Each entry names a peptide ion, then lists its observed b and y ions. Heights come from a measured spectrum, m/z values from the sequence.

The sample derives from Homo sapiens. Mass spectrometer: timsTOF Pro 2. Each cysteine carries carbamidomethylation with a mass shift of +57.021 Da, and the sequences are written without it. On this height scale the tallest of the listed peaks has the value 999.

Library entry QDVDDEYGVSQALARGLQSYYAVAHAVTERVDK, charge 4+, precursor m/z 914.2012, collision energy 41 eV
#1 1004.02,"999" [y18(2+)]
#2 343.16,"962" [b3]
#3 1404.66,"940" [b26(2+)]
#4 917.51,"605" [y8]
#5 573.22,"598" [b5]
#6 517.31,"576" [y4]
#7 1295.71,"561" [y12]
#8 922.34,"547" [b8]
#9 1458.77,"460" [y13]
#10 846.47,"452" [y7]
#11 702.26,"357" [b6]
#12 1395.24,"292" [y26(2+)]
#13 1054.56,"262" [y9]
#14 1180.05,"248" [b21(2+)]
#15 1125.60,"226" [y10]

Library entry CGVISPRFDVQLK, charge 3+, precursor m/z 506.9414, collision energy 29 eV
#1 602.35,"999" [y5]
#2 601.85,"934" [y10(2+)]
#3 545.31,"568" [y9(2+)]
#4 651.38,"539" [y11(2+)]
#5 317.13,"503" [b3]
#6 1002.57,"438" [y8]
#7 679.89,"389" [y12(2+)]
#8 487.32,"279" [y4]
#9 1089.61,"260" [y9]
#10 905.52,"234" [y7]
#11 501.79,"208" [y8(2+)]
#12 1032.49,"136" [b9]

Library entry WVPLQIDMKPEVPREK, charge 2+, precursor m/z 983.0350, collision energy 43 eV
#1 982.57,"999" [y8]
#2 1113.61,"688" [y9]
#3 854.47,"633" [y7]
#4 983.50,"566" [b8]
#5 1228.64,"555" [y10]
#6 529.31,"366" [y4]
#7 1337.69,"333" [b11]
#8 737.43,"322" [b6]

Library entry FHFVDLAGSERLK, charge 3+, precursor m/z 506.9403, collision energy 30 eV
#1 544.31,"999" [y10(2+)]
#2 689.39,"991" [y6]
#3 646.30,"875" [b5]
#4 632.37,"837" [y5]
#5 494.77,"798" [y9(2+)]
#6 760.43,"736" [y7]
#7 887.44,"627" [b8]
#8 437.26,"573" [y8(2+)]
#9 380.72,"511" [y7(2+)]
#10 759.38,"480" [b6]
#11 988.54,"341" [y9]
#12 432.20,"163" [b3]

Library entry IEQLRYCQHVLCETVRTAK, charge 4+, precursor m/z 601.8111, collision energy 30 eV
#1 539.29,"999" [y9(2+)]
#2 475.30,"273" [y4]
#3 484.28,"271" [b4]
#4 614.80,"268" [b9(2+)]
#5 1077.57,"253" [y9]
#6 675.41,"235" [y6]
#7 801.40,"233" [y13(2+)]
#8 882.93,"230" [y14(2+)]
#9 865.41,"225" [b13(2+)]
#10 721.38,"217" [y12(2+)]
#11 482.75,"210" [y8(2+)]
#12 588.82,"194" [y10(2+)]
#13 371.19,"184" [b3]
#14 657.35,"181" [y11(2+)]
#15 803.44,"179" [b6]
#16 965.47,"169" [b15(2+)]
#17 664.33,"156" [b10(2+)]
#18 804.46,"148" [y7]
#19 963.47,"146" [b7]
#20 964.49,"140" [y8]
#21 1091.53,"140" [b8]
#22 482.24,"120" [b7(2+)]
#23 574.37,"112" [y5]
#24 1228.59,"95" [b9]
#25 720.87,"26" [b11(2+)]

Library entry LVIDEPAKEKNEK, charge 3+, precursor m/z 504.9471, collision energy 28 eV
#1 650.84,"999" [y11(2+)]
#2 700.38,"535" [y12(2+)]
#3 1187.59,"448" [y10]
#4 472.26,"432" [y8(2+)]
#5 570.31,"375" [b5]
#6 536.79,"365" [y9(2+)]
#7 647.34,"320" [y5]
#8 326.24,"298" [b3]
#9 594.30,"295" [y10(2+)]
#10 518.29,"272" [y4]
#11 846.47,"272" [y7]
#12 388.22,"237" [y6(2+)]
#13 1072.56,"224" [y9]
#14 943.52,"218" [y8]
#15 390.20,"202" [y3]
#16 775.43,"166" [y6]

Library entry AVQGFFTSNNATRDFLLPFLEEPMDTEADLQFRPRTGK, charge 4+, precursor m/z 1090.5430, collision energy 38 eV
#1 941.98,"999" [b17(2+)]
#2 1239.11,"871" [y21(2+)]
#3 931.46,"514" [y16(2+)]
#4 828.89,"498" [b15(2+)]
#5 1295.65,"481" [y22(2+)]
#6 885.43,"433" [b16(2+)]
#7 990.50,"409" [b18(2+)]
#8 1064.04,"401" [b19(2+)]
#9 1117.05,"385" [y19(2+)]
#10 751.38,"325" [b7]
#11 1060.51,"301" [y18(2+)]
#12 1509.71,"297" [b14]
#13 1298.15,"269" [b23(2+)]
#14 838.41,"229" [b8]
#15 1190.58,"229" [y20(2+)]
#16 503.26,"180" [b5]
#17 755.36,"180" [b14(2+)]
#18 1066.50,"120" [b10]
#19 1120.58,"48" [b20(2+)]
#20 299.17,"44" [b3]
#21 650.33,"40" [b6]

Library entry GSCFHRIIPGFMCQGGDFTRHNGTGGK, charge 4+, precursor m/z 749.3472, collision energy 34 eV
#1 486.25,"999" [b8(2+)]
#2 1012.45,"483" [y19(2+)]
#3 429.71,"388" [b7(2+)]
#4 652.31,"369" [y13(2+)]
#5 971.49,"251" [b8]
#6 373.16,"221" [b6(2+)]
#7 716.34,"210" [y14(2+)]
#8 861.88,"176" [y16(2+)]
#9 537.78,"164" [y10(2+)]
#10 702.34,"153" [b12(2+)]
#11 963.92,"143" [y18(2+)]
#12 563.28,"111" [b10(2+)]
#13 305.09,"109" [b3]
#14 1272.63,"102" [b11]
#15 452.16,"94" [b4]
#16 534.77,"85" [b9(2+)]
#17 796.36,"80" [y15(2+)]
#18 745.32,"79" [b6]
#19 261.16,"73" [y3]
#20 636.82,"70" [b11(2+)]
#21 935.41,"68" [y17(2+)]
#22 1303.61,"67" [y13]
#23 623.80,"65" [y12(2+)]
#24 589.22,"64" [b5]
#25 1125.56,"64" [b10]
#26 858.40,"62" [b7]
#27 1068.99,"58" [y20(2+)]
#28 533.27,"56" [y6]
#29 874.89,"56" [b15(2+)]
#30 1189.57,"55" [y11]
#31 595.29,"50" [y11(2+)]
#32 960.92,"48" [b17(2+)]
#33 1403.67,"43" [b12]
#34 1074.54,"41" [y10]
#35 826.43,"40" [y8]
#36 927.48,"36" [y9]
#37 1431.67,"35" [y14]
#38 782.35,"34" [b13(2+)]
#39 1068.54,"33" [b9]
#40 1125.53,"33" [y21(2+)]
#41 1591.70,"32" [y15]
#42 362.20,"30" [y4]
#43 419.22,"30" [y5]
#44 846.38,"25" [b14(2+)]
#45 670.33,"21" [y7]

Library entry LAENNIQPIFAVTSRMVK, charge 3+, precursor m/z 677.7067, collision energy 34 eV
#1 802.45,"999" [y14(2+)]
#2 745.43,"695" [y13(2+)]
#3 620.35,"622" [y5]
#4 820.47,"613" [y7]
#5 1038.58,"599" [y9]
#6 943.00,"594" [b17(2+)]
#7 624.86,"584" [y11(2+)]
#8 542.26,"545" [b5]
#9 688.89,"536" [y12(2+)]
#10 519.79,"531" [y9(2+)]
#11 891.51,"497" [y8]
#12 959.51,"483" [y17(2+)]
#13 721.40,"459" [y6]
#14 783.40,"454" [b7]
#15 446.26,"444" [y8(2+)]
#16 655.34,"439" [b6]
#17 880.45,"352" [b8]
#18 314.17,"348" [b3]
#19 859.47,"314" [y15(2+)]
#20 1376.77,"294" [y12]
#21 1248.71,"285" [y11]
#22 924.00,"275" [y16(2+)]
#23 1151.66,"179" [y10]
#24 1489.86,"92" [y13]

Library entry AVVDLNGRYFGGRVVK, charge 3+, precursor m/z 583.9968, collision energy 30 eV
#1 790.44,"999" [y14(2+)]
#2 626.85,"401" [y11(2+)]
#3 740.90,"343" [y13(2+)]
#4 270.18,"168" [b3]
#5 385.21,"146" [b4]
#6 802.44,"141" [b15(2+)]
#7 683.39,"139" [y12(2+)]
#8 381.73,"130" [y7(2+)]
#9 569.83,"122" [y10(2+)]
#10 625.32,"121" [b12(2+)]
#11 925.53,"116" [y8]
#12 839.97,"108" [y15(2+)]
#13 762.46,"63" [y7]
#14 541.32,"57" [y9(2+)]
#15 615.39,"44" [y6]
#16 988.52,"44" [b9]

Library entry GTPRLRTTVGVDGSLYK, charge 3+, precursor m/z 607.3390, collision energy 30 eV
#1 755.92,"999" [b15(2+)]
#2 699.38,"858" [b14(2+)]
#3 627.35,"749" [b12(2+)]
#4 782.94,"659" [y14(2+)]
#5 838.43,"599" [y8]
#6 837.45,"514" [b16(2+)]
#7 655.86,"509" [b13(2+)]
#8 704.89,"476" [y13(2+)]
#9 310.18,"452" [y2]
#10 567.31,"316" [y5]
#11 781.41,"316" [y7]

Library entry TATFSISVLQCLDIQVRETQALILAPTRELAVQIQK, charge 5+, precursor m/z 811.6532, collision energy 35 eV
#1 641.88,"999" [y11(2+)]
#2 1031.54,"798" [b18(2+)]
#3 790.48,"774" [y14(2+)]
#4 807.42,"658" [b8]
#5 1082.06,"652" [b19(2+)]
#6 677.40,"530" [y12(2+)]
#7 847.02,"524" [y15(2+)]
#8 733.94,"500" [y13(2+)]
#9 274.14,"475" [b3]
#10 1048.57,"457" [b10]
#11 1181.61,"439" [b21(2+)]
#12 508.24,"426" [b5]
#13 621.32,"250" [b6]
#14 920.51,"244" [b9]
#15 1208.60,"61" [b11]

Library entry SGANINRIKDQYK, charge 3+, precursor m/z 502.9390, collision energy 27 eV
#1 532.80,"999" [y8(2+)]
#2 646.36,"781" [y10(2+)]
#3 681.36,"378" [y5]
#4 443.22,"320" [b5]
#5 330.14,"309" [b4]
#6 680.85,"299" [b12(2+)]
#7 589.34,"276" [y9(2+)]
#8 681.88,"276" [y11(2+)]
#9 553.26,"274" [y4]
#10 599.32,"241" [b11(2+)]
#11 710.39,"228" [y12(2+)]
#12 438.23,"215" [y3]
#13 1291.71,"210" [y10]
#14 713.37,"188" [b7]
#15 794.44,"162" [y6]
#16 1177.67,"140" [y9]
#17 826.45,"124" [b8]

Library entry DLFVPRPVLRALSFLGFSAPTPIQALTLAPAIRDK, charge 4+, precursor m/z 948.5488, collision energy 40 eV
#1 648.89,"999" [y12(2+)]
#2 891.52,"946" [b16(2+)]
#3 732.94,"923" [b13(2+)]
#4 770.45,"915" [y7]
#5 699.41,"801" [y6]
#6 519.31,"785" [b9(2+)]
#7 475.26,"755" [b4]
#8 1143.14,"747" [b21(2+)]
#9 1044.09,"717" [b19(2+)]
#10 549.34,"648" [y10(2+)]
#11 984.58,"633" [y9]
#12 753.95,"625" [y14(2+)]
#13 1008.58,"618" [b18(2+)]
#14 1168.70,"488" [y11]
#15 883.54,"465" [y8]